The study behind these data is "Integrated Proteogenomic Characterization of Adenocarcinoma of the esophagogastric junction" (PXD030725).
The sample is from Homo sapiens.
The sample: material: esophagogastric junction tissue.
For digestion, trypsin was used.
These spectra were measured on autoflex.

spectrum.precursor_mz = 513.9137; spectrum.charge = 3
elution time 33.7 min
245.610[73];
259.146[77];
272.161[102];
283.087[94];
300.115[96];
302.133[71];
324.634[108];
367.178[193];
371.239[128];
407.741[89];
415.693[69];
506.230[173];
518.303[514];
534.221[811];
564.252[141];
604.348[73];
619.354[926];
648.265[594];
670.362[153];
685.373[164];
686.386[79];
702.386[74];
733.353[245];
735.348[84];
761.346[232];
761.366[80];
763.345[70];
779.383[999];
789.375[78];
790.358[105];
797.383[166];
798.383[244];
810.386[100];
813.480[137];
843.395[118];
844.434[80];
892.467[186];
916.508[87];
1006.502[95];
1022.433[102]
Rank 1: none found
Measured neutral mass: 1538.719 Da